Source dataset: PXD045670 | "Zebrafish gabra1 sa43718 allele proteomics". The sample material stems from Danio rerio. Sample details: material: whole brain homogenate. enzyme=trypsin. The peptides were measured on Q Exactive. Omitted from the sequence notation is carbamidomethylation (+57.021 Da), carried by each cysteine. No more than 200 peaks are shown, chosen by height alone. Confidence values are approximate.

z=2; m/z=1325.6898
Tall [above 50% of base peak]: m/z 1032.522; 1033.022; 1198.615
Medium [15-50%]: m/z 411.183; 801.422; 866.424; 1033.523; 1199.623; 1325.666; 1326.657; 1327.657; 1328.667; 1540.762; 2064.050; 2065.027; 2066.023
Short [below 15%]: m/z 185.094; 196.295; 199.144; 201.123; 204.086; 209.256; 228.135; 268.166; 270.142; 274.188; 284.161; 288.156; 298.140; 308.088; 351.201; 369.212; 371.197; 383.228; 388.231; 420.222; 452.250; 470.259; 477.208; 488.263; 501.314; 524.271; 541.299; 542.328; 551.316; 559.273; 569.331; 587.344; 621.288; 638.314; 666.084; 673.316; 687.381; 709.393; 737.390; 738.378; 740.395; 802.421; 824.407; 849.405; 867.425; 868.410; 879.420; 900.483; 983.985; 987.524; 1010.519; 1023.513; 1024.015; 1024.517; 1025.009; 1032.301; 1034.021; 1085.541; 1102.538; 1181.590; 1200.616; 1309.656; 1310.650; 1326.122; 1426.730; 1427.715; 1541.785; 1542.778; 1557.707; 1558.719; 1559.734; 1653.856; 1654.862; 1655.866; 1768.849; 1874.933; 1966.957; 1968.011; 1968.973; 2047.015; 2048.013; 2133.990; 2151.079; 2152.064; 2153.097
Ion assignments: y2 +VR 274.19 | y3 +N 388.23 | y4 +L 501.31 | y6 +GE 687.38 | y7 +N 801.42 | y8 +V 900.48 | y9 +S 987.52 | y11 +PN 1198.62 | y12 +E 1327.66 | y13 +V 1426.73 | y14 +N 1540.76 | y15 +L 1653.86 | y18 +PTD 1966.96 | y18²⁺ 983.99 | y19 +P 2064.05 | y19²⁺ 1032.52 | y20 +S 2151.08 | b2 +VV 199.14 | b6 587.34 | y3-NH3 371.20 | y11-NH3 1181.59 | y12-H2O 1309.66 | y19-NH3 2047.02 | y19-H2O²⁺ 1023.51 | y19-NH3²⁺ 1024.02 | b4-H2O 369.21 | b6-H2O 569.33 | int(SP) 185.09 | int(VT) 201.12 | int(LN) 228.14 | int(VTS) 288.16 | int(PPTDL) 524.27 | int(PPTDLN) 638.31 | y7 iso1 802.42 | y19-NH3²⁺ iso1 1024.52 | y19²⁺ iso1 1033.02 | y19²⁺ iso2 1033.52 | y19²⁺ iso3 1034.02 | y11 iso1 1199.62 | y11 iso2 1200.62 | y12-H2O iso1 1310.65 | y12 iso1 1328.67 | y15 iso1 1654.86 | y15 iso2 1655.87 | y19-NH3 iso1 2048.01
Assignment: VVTSLSPPTDLNVEPNSVNGELNVR [0.99]
Elemental formula: C113H188N32O41 | Monoisotopic mass: 2649.3610 Da | Error: +1.5 ppm | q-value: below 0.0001 | Protein match: Fibronectin (fn1b, A2CEW3) | Organism: Danio rerio